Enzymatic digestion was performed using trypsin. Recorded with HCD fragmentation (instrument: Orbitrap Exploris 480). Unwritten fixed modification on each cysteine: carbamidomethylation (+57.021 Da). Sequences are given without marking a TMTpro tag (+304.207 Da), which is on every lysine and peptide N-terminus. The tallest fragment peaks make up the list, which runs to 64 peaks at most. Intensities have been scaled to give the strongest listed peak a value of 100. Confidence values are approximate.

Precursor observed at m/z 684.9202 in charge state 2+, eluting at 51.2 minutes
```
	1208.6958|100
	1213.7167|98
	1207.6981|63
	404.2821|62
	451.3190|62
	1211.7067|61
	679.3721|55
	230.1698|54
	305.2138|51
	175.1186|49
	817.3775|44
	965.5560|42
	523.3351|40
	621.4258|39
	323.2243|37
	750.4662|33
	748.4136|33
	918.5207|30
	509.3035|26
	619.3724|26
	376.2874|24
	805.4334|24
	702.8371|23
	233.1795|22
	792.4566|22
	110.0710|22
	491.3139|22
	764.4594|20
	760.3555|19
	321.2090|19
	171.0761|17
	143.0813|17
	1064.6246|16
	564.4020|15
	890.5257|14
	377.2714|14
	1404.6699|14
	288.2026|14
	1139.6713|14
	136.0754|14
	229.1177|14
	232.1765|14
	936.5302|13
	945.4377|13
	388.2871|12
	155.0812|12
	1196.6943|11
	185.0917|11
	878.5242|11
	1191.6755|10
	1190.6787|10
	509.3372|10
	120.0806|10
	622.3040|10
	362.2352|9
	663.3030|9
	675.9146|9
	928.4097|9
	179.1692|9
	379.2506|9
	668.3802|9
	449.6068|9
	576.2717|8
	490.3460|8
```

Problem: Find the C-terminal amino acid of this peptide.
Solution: K, lysine.

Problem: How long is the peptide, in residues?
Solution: Length: 7 residues.

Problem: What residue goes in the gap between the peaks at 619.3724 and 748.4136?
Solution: The match is glutamate (E): gap 129.0412, residue mass 129.0426.

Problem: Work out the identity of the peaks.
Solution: 451.3190 [y1], 564.4020 [y2], 621.4258 [y3], 750.4662 [y4], 878.5242 [y5], 965.5560 [y6], 404.2821 [b1], 491.3139 [b2], 619.3724 [b3], 748.4136 [b4], 805.4334 [b5], 918.5207 [b6], 376.2874 [a1], 890.5257 [a6], 675.9146 [prec-H2O 2+], 305.2138 [whole tag]

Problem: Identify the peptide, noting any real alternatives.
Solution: VSQEGLK
How sure: confident, 99%

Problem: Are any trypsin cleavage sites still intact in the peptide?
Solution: None.